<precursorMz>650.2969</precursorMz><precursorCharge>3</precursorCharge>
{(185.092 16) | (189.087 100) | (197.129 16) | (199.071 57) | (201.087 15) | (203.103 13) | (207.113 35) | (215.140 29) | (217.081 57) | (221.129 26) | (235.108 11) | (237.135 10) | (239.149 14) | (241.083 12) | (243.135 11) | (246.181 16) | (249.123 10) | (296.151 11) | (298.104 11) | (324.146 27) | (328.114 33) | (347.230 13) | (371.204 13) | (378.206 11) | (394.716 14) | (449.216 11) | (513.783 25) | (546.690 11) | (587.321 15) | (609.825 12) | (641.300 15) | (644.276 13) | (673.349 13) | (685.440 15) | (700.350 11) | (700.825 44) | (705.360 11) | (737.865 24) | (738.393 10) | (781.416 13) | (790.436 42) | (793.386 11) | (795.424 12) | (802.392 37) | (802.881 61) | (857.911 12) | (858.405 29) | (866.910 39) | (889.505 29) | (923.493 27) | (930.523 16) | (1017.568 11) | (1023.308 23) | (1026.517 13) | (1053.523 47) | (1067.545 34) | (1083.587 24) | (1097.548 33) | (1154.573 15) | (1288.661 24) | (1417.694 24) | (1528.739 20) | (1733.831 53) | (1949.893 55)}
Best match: DTEEED[Carbamidomethyl]FHVDQVTTVK [speculative]; or DTEEE[Carbamidomethyl]DFHVDQVTTVK [speculative]; or DTEEEDFH[Carbamidomethyl]VDQVTTVK [speculative]
Neutral mass: 1947.869 Da
Identified fragments (first sequence): a2+ = 189.09 | b2-H2O+ = 199.07 | b2+ = 217.08 | y2+ = 246.18 | b3-H2O+ = 328.11 | y3+ = 347.23 | y9++ = 513.78 | y10++ = 587.32 | y11++ = 673.35 | y12++ = 737.87 | y7+ = 790.44 | y13-H2O++ = 793.39 | y13++ = 802.39 | y14-H2O++ = 857.91 | y14-NH3++ = 858.41 | y14++ = 866.91 | y8+ = 889.51

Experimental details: The sample was sourced from Homo sapiens. Conditions of this sample: material: cerebrospinal fluid. Proteolytic enzyme: trypsin. The instrument in this experiment was Q Exactive. Peaks come from MaxQuant's processed lists, in which most multiply charged fragments are given as 1+.